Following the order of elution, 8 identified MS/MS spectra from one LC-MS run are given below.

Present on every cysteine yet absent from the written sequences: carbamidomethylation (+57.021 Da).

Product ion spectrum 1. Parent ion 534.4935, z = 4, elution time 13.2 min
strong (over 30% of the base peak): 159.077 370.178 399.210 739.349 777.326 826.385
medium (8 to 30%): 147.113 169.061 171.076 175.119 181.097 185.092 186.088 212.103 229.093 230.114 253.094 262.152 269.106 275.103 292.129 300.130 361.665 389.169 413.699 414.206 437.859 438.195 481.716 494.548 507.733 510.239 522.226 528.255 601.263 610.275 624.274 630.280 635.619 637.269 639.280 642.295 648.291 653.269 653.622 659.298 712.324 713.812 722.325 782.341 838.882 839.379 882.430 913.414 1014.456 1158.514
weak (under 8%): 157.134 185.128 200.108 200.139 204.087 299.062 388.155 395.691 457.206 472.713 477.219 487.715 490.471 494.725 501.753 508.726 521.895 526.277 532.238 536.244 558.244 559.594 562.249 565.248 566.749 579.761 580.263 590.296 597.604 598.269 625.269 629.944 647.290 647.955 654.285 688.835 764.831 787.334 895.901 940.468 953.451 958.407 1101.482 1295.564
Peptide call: SAANNIHMHGSTSSPNEHSR picked at isotope +1
P(correct): 0.99
Other possibilities: -
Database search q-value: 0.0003
Peak annotations: y(6)+ = 739.349, b(2)+ = 159.077, y(6)++ = 370.178, y(3)+ = 399.210, y(7)+ = 826.385, y(5)+ = 642.295, y(8)+ = 913.414, y(14)++ = 782.341, internal-AN = 186.088, y(12)++ = 648.291, y(4)+ = 528.255, y(7)++ = 413.699, y(18)+++ = 659.298, y(2)+ = 262.152, y(1)+ = 175.119, b(3)+ = 230.114, internal-HM = 269.106, y(17)+++ = 635.619, internal-ANN = 300.130, y(11)+ = 1158.514, b(3)-H2O+ = 212.103, y(12)-H2O++ = 639.280, b(8)+ = 839.379, internal-SP = 185.092, internal-NN = 229.093, y(6)-NH3+ = 722.325, y(13)++ = 713.812, y(9)+ = 1014.456, y(14)+++ 13C = 522.226, y(15)++ = 838.882, y(9)++ = 507.733, y(6)-NH3++ = 361.665, y(4)-H2O+ = 510.239, y(16)++ = 895.901, b(10)-NH3++ = 508.726, y(5)-NH3+ = 625.269, y(18)++++ = 494.725, y(8)++ = 457.206, y(14)+++ = 521.895, y(11)++ 13C = 580.263, b(16)+++ = 536.244, y(10)+ = 1101.482, y(11)++ = 579.761, y(12)+ = 1295.564, y(3)++ = 200.108, y(16)+++ = 597.604, y(15)+++ = 559.594

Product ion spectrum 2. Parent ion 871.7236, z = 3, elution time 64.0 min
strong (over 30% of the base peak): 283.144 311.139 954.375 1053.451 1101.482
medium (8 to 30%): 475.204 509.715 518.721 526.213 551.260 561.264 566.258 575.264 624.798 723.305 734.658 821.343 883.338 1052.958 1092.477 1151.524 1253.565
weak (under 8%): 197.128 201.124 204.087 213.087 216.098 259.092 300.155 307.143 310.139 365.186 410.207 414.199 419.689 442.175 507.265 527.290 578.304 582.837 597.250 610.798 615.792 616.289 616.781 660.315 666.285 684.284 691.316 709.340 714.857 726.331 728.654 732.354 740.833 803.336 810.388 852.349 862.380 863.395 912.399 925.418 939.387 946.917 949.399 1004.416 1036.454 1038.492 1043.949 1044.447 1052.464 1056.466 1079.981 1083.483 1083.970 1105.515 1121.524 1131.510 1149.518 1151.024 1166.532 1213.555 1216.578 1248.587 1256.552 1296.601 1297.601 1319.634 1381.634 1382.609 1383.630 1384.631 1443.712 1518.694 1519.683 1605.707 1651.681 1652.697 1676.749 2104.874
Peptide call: YFVPPDTDASHQSIVACGDTSGMR picked at isotope +2
P(correct): 0.99
Other possibilities: -
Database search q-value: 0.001
Peak annotations: y(21)++ = 1101.482, b(2)+ = 311.139, a(2)+ = 283.144, y(10)+ = 1053.451, y(9)+ = 954.375, y(10)-NH3++ = 518.721, y(20)++ = 1052.958, y(21)+++ = 734.658, y(8)+ = 883.338, y(12)+ = 1253.565, y(5)+ = 551.260, y(7)+ = 723.305, y(22)++ 13C = 1151.524, y(11)-NH3++ = 575.264, internal-PPDTD = 526.213, y(21)-H2O++ = 1092.477, y(11)+ = 1166.532, b(3)+ = 410.207, y(22)++ = 1151.024, internal-PPD = 310.139, y(13)+ = 1381.634, y(19)++ = 1004.416, internal-VP = 197.128, y(20)-NH3++ = 1044.447, y(6)+ = 666.285, y(18)++ = 946.917, y(16)+ = 1676.749, y(11)-NH3+ = 1149.518, internal-SI = 201.124, y(15)+ = 1605.707, y(8)++ = 442.175, internal-PD = 213.087, internal-QS = 216.098, y(20)-H2O++ = 1043.949, y(13)++ = 691.316, internal-PPDTDA = 597.250, y(14)+ = 1518.694, y(20)+ = 2104.874, b(4)+ = 507.265

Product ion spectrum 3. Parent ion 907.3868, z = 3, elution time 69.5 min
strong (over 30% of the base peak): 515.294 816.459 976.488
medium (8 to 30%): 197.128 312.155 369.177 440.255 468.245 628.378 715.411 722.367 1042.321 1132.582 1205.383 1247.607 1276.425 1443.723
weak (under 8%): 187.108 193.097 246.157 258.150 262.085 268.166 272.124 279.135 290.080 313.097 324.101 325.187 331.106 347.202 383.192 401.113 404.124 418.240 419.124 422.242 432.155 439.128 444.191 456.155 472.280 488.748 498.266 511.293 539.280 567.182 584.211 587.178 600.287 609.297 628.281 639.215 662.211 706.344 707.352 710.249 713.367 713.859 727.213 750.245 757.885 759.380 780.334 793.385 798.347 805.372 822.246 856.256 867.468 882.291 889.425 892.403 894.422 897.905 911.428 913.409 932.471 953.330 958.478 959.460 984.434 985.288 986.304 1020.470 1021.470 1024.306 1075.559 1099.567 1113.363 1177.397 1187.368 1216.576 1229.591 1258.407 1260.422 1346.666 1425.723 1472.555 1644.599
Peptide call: YCDQCEEGYAPVDGVCTSIPATAR picked at isotope +1
P(correct): 0.99
Other possibilities: -
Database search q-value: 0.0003
Peak annotations: y(5)+ = 515.294, y(9)+ = 976.488, y(8)+ = 816.459, y(7)+ = 715.411, internal-PVD = 312.155, y(14)++ = 722.367, y(12)+ = 1247.607, b(10)+ = 1276.425, internal-PVDG = 369.177, y(11)+ = 1132.582, y(6)+ = 628.378, y(14)+ = 1443.723, internal-PV = 197.128, b(8)+ = 1042.321, internal-PVDGV = 468.245, b(9)+ = 1205.383, y(15)++ = 757.885, b(10)-H2O+ = 1258.407, y(10)+ = 1075.559, internal-CDQ = 404.124, b(4)+ = 567.182, y(5)-NH3+ = 498.266, b(2)+ = 324.101, internal-APVD = 383.192, y(5)++ = 258.150, internal-CT = 262.085, y(9)++ = 488.748, y(14)-H2O++ = 713.367, b(9)-H2O+ = 1187.368, b(6)+ = 856.256, y(2)+ = 246.157, y(14)-NH3++ = 713.859, b(3)+ = 439.128, y(3)+ = 347.202, b(5)+ = 727.213, internal-VDG = 272.124, b(8)-H2O+ = 1024.306, y(13)+ = 1346.666, y(4)+ = 418.240, internal-CEE = 419.124, y(9)-H2O+ = 958.478, y(9)-NH3+ = 959.460, internal-APV = 268.166, internal-CE = 290.080, b(14)+ = 1644.599, y(12)-H2O+ = 1229.591, a(9)+ = 1177.397, internal-CEE-H2O = 401.113, y(14)-H2O+ = 1425.723, internal-DGVC = 432.155, b(12)+ = 1472.555

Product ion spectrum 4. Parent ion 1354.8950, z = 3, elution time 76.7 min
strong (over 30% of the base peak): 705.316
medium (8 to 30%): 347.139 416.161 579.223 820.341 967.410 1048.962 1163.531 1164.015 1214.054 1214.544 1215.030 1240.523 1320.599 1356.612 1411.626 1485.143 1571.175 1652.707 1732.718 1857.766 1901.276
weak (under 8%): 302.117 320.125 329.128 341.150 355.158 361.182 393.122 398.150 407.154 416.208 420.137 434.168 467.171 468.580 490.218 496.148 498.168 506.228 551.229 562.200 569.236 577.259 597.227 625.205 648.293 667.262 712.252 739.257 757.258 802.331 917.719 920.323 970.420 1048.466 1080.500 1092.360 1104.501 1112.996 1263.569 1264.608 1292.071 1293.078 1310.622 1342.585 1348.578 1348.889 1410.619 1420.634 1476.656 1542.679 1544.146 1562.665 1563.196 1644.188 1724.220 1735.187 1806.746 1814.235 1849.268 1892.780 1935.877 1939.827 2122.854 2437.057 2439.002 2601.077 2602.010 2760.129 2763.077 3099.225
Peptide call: CVSSYCYGDEEAGGVTTERPCSGQGICIFN(deam)GASEADR picked at isotope +2
P(correct): 0.90
Other possibilities: -
Peak annotations: y(7)+ = 705.316, y(30)++ = 1571.175, y(8)+ = 820.341, y(25)++ = 1320.599, y(9)+ = 967.410, y(32)++ = 1732.718, y(35)++ = 1901.276, b(3)+ = 347.139, y(11)+ = 1240.523, y(22)++ = 1214.054, y(31)++ = 1652.707, y(28)++ = 1485.143, b(4)-H2O+ = 416.161, b(5)-H2O+ = 579.223, y(19)++ 13C = 1048.962, y(27)-H2O++ = 1411.626, y(34)++ = 1857.766, y(21)++ = 1163.531, y(27)++ = 1420.634, y(13)+ = 1410.619, y(3)+ = 361.182, y(24)++ = 1292.071, y(33)++ = 1814.235, y(19)++ = 1048.466, b(3)-H2O+ = 329.128, y(23)++ = 1263.569, y(32)-NH3++ = 1724.220, y(18)++ = 970.420, y(29)++ = 1542.679, y(35)-NH3++ = 1892.780, y(30)-NH3++ = 1562.665, internal-FN(deam)G = 320.125, b(9)+ = 1092.360, a(5)+ = 569.236, y(5)+ = 577.259, y(10)+ = 1080.500, y(34)-NH3++ = 1849.268, y(28)-NH3++ = 1476.656, y(18)+ = 1939.827, y(31)-NH3++ = 1644.188, internal-SSYC = 498.168, y(8)-H2O+ = 802.331, b(4)+ = 434.168, y(4)+ = 490.218, precursor-NH3+++ = 1348.578, b(6)+ = 757.258, y(20)++ = 1112.996, b(7)+ = 920.323, b(5)+ = 597.227, y(6)+ = 648.293, b(6)-H2O+ = 739.257, internal-CYGD = 496.148

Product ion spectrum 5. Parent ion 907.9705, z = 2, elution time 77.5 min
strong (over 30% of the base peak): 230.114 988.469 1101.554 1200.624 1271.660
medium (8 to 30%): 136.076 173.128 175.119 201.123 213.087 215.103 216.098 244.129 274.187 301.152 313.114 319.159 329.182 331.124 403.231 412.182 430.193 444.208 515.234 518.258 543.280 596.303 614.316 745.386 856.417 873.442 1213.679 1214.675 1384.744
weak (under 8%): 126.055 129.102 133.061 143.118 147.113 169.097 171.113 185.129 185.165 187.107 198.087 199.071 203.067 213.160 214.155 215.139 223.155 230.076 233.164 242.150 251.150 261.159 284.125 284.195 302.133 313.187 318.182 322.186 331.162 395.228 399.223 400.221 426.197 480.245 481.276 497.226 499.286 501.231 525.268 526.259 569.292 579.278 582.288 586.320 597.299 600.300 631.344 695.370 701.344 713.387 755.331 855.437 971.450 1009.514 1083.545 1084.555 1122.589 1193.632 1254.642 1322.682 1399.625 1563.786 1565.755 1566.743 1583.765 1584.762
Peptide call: VDSQIAVLDQNIDEVR picked at isotope +1
P(correct): 0.99
Other possibilities: -
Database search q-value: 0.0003
Peak annotations: y(11)+ = 1271.660, y(9)+ = 1101.554, y(8)+ = 988.469, y(10)+ = 1200.624, y(7)+ = 873.442, internal-SQ = 216.098, b(4)+ = 430.193, y(12)+ = 1384.744, b(6)+ = 614.316, b(4)-H2O+ = 412.182, b(2)+ = 215.103, y(1)+ = 175.119, y(3)+ = 403.231, internal-DSQI = 444.208, internal-DSQ = 331.124, b(5)+ = 543.280, y(2)+ = 274.187, y(4)+ = 518.258, y(6)+ = 745.386, internal-SQI = 329.182, y(7)-NH3+ = 856.417, b(6)-H2O+ = 596.303, internal-DSQ-H2O = 313.114, y(4)-NH3+ = 501.231, b(7)+ = 713.387, internal-SQIA = 400.221, b(3)-H2O+ = 284.125, internal-VL-CO = 185.165, y(5)+ = 631.344, internal-AV-CO = 143.118, internal-IAV = 284.195, internal-AV = 171.113, internal-QI = 242.150, a(2)+ = 187.107, b(3)+ = 302.133, internal-DS = 203.067, internal-IA = 185.129, b(5)-H2O+ = 525.268, b(7)-H2O+ = 695.370, a(6)+ = 586.320, y(7)-H2O+ = 855.437, y(11)-NH3+ = 1254.642, internal-AVLD = 399.223, internal-QIA = 313.187, internal-VL = 213.160, y(9)-H2O+ 13C = 1084.555, internal-SQ-H2O = 198.087, y(9)-H2O+ = 1083.545, y(8)-NH3+ = 971.450, internal-QI-CO = 214.155

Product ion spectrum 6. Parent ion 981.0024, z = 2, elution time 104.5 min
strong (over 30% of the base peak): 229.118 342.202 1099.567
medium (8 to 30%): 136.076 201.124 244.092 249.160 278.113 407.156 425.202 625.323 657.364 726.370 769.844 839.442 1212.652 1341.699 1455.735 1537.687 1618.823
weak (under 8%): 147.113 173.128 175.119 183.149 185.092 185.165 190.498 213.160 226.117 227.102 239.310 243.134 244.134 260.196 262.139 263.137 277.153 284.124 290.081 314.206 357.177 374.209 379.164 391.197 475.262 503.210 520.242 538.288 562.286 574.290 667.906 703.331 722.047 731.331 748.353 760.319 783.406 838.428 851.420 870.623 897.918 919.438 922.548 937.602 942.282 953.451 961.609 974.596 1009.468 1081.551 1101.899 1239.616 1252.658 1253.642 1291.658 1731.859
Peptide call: VELYNELPYLTSIYDK picked at isotope +1
P(correct): 0.99
Other possibilities: -
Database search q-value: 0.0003
Peak annotations: y(9)+ = 1099.567, b(2)+ = 229.118, b(3)+ = 342.202, immonium Y = 136.076, y(10)+ = 1212.652, a(2)+ = 201.124, y(12)+ = 1455.735, y(6)+ = 726.370, internal-NE = 244.092, y(13)+ = 1618.823, y(7)+ = 839.442, y(5)+ = 625.323, internal-LY-CO = 249.160, y(11)+ = 1341.699, internal-YNE = 407.156, y(3)+ = 425.202, internal-YN = 278.113, y(1)+ = 147.113, b(6)+ = 748.353, internal-EL = 243.134, b(6)-NH3+ = 731.331, internal-LPY = 374.209, internal-ELYN = 520.242, internal-NEL = 357.177, internal-LYN = 391.197, y(4)+ = 538.288, internal-PYLTS = 562.286, y(2)+ = 262.139, y(9)-H2O+ = 1081.551, y(14)+ = 1731.859, a(3)+ = 314.206, internal-LY = 277.153

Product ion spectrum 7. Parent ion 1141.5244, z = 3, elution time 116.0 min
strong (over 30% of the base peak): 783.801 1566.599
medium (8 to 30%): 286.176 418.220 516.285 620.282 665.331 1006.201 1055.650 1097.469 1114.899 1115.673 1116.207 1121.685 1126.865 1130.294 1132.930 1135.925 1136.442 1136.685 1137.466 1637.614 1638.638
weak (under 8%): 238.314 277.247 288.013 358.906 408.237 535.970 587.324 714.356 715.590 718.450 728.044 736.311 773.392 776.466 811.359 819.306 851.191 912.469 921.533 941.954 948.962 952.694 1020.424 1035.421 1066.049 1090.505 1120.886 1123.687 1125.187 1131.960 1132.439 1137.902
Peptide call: TALMVAADLGNAEAVELLAPCECGEVDSDGWR picked at isotope +3
P(correct): 0.85
Other possibilities: -
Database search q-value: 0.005
Peak annotations: y(13)+ = 1566.599, y(13)++ = 783.801, y(3)+ = 418.220, y(14)+ = 1637.614, y(5)+ = 620.282, b(5)+ = 516.285, b(3)+ = 286.176, y(9)+ = 1020.424, b(8)+ = 773.392, b(6)+ = 587.324, y(14)++ = 819.306

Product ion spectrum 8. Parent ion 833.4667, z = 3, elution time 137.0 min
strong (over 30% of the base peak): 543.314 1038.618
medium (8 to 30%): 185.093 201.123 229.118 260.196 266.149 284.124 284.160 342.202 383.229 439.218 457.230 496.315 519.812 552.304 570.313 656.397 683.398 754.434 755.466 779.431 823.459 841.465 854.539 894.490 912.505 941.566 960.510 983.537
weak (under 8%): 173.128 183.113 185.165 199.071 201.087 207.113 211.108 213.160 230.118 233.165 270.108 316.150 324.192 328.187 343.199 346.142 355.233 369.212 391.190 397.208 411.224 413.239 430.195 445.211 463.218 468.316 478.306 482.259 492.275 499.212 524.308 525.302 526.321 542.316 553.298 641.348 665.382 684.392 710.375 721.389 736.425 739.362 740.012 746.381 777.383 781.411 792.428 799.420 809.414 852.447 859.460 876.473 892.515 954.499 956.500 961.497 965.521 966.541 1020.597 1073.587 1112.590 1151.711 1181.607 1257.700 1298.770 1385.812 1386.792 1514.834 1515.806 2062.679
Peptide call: EVIDILASAAESFLPSVVIPADLK picked at isotope +1
P(correct): 0.99
Other possibilities: -
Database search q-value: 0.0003
Peak annotations: y(10)+ = 1038.618, y(5)+ = 543.314, y(7)+ = 755.466, y(10)++ = 519.812, b(2)+ = 229.118, internal-PSVV = 383.229, y(6)+ = 656.397, a(2)+ = 201.123, internal-PSVVI = 496.315, b(4)-H2O+ = 439.218, y(9)+ = 941.566, b(4)+ = 457.230, b(5)+ = 570.313, internal-PSV = 284.160, y(2)+ = 260.196, y(8)+ = 854.539, b(9)-H2O+ = 894.490, b(6)+ = 683.398, b(10)+ = 983.537, b(7)+ = 754.434, b(5)-H2O+ = 552.304, internal-PSV-H2O = 266.149, internal-PAD = 284.124, internal-PS = 185.093, b(9)+ = 912.505, b(8)-H2O+ = 823.459, b(3)+ = 342.202, b(8)+ = 841.465, y(11)+ = 1151.711, b(12)-H2O+ = 1181.607, b(3)-H2O+ = 324.192, internal-DILA = 413.239, internal-IPAD = 397.208, b(6)-H2O+ = 665.382, internal-AE = 201.087, y(5)-H2O+ = 525.302, a(5)+ = 542.316, b(11)+ = 1112.590, b(10)-H2O+ = 965.521, y(12)+ = 1298.770, b(2)-H2O+ = 211.108, y(13)+ = 1385.812, internal-VI-CO = 185.165, b(7)-H2O+ = 736.425, y(14)+ = 1514.834, internal-LASA = 343.199, internal-VI = 213.160, internal-VID = 328.187

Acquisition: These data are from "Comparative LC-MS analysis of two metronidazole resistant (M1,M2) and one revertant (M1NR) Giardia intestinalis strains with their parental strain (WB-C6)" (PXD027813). The sample originates from Giardia lamblia ATCC 50803. Proteomic comparison of two UV-mutagenesis-derived, in vitro selected metronidazole-resistant Giardia intestinalis lines (M1, M2) and a spontaneous sensitive revertant (M1NR) with their parental line WB-C6, to find changes underlying metronidazole resistance. Four replicates per line were grown without metronidazole; M1 was also grown with 20 µM metronidazole. The sample: material: trophozoite cells; medium: TYI-S-33; strain: WB-C6; genotype: parental, metronidazole sensitive. The digestion used trypsin. The peptide ions were fragmented by HCD; the mass spectrometer was Q Exactive Plus.